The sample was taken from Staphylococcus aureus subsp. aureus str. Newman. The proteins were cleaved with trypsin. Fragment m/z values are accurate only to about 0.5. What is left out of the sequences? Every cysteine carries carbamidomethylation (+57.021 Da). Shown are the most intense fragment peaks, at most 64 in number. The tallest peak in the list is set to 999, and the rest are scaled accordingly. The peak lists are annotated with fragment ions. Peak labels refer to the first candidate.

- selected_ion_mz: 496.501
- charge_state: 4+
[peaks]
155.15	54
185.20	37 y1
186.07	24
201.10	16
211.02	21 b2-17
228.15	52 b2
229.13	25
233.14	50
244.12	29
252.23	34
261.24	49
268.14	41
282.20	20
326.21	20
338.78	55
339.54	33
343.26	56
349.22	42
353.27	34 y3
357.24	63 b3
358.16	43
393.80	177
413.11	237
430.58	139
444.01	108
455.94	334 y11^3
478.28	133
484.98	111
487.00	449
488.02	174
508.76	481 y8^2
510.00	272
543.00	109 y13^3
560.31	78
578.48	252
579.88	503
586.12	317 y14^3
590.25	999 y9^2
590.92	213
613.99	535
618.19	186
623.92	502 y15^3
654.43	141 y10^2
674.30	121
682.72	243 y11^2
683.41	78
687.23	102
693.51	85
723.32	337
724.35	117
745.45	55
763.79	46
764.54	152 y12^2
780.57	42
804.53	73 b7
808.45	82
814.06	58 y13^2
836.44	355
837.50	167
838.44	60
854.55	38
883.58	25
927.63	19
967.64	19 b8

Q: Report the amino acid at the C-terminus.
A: R (arginine).

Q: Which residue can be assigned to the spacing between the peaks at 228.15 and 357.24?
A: The residue matching the gap of 129.09 is glutamate (E), residue mass 129.04.

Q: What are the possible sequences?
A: INEVYGQYFNEHK[Label:13C(6)15N(2)]PAR[Label:13C(6)15N(4)]
Probability: 0.99
Next best: none

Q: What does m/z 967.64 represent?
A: Assignment for m/z 967.64: b8, i.e. the first 8 residues (INEVYGQY), charge 1+.